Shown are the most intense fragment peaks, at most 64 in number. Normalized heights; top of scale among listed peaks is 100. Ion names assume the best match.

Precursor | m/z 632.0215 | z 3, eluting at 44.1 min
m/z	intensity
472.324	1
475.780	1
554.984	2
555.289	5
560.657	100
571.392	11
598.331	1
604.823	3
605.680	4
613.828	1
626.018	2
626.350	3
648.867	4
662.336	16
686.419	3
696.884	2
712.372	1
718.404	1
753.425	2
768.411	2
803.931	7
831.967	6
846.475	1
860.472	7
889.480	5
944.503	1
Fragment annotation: 472.324 [y4] | 475.780 [b9^2] | 560.657 [y15^3] | 571.392 [y5] | 598.331 [b6] | 604.823 [b11^2] | 626.018 [precursor-H2O^3] | 626.350 [precursor-NH3^3] | 648.867 [y11^2] | 662.336 [b12^2] | 686.419 [y6] | 718.404 [y12-NH3^2] | 768.411 [b14^2] | 803.931 [b15^2] | 831.967 [y15-NH3^2] | 860.472 [b16^2] | 889.480 [y16-NH3^2] | 944.503 [y8]
Leading candidate: VDGGLRPVREEDVIAIR
Posterior probability: 99%
Order not fixed by the main ion series: V1-D2, G3-R6, P7-R9

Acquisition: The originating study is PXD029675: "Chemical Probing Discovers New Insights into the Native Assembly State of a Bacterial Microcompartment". Sample organism: Salmonella enterica subsp. enterica serovar Typhimurium str. LT2. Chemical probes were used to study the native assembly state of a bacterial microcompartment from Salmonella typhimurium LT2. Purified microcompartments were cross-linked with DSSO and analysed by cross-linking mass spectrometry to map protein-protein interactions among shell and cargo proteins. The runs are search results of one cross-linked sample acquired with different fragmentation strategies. Sample details: strain: LT2; treatment: DSSO cross-linker. The digestion used trypsin. Recorded with CID fragmentation (instrument: Orbitrap Fusion Lumos).